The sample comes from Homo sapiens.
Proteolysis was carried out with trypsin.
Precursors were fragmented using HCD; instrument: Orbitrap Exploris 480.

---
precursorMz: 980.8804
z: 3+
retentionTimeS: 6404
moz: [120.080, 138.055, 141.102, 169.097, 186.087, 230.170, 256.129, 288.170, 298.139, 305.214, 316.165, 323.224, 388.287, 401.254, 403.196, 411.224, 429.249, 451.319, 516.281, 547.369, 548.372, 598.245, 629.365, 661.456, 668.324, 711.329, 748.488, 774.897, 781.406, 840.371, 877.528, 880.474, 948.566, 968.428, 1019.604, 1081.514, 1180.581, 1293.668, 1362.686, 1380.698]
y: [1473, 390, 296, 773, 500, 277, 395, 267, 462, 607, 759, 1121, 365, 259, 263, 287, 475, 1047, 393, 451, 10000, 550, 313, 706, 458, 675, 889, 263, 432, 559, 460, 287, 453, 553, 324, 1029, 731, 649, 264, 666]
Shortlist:
1) NADPAELEQIVLSPAFILAAESLPK[TMTpro] (0.99)
Molecular formula: C128[13C]7H219N29[15N]2O41 | Matched intensity: 85% | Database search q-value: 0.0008 | Protein's organism: Homo sapiens | Neutral mass: 2939.619 Da
Ions assigned: {"548.372": "y2", "120.080": "Imm-F", "451.319": "y1", "1081.514": "b10", "748.488": "y4", "169.097": "int PA", "316.165": "int PAF", "1180.581": "b11", "661.456": "y3", "711.329": "b7", "1380.698": "b13", "1293.668": "b12", "305.214": "whole tag", "840.371": "b8", "968.428": "b9", "598.245": "b6", "186.087": "b2", "429.249": "int PAFI", "298.139": "int PAE", "877.528": "y5", "668.324": "int PAELEQ", "948.566": "y6", "256.129": "int SPA", "1019.604": "y7", "141.102": "int PA-CO", "411.224": "int PAEL", "1362.686": "b13-H2O", "403.196": "int SPAF"}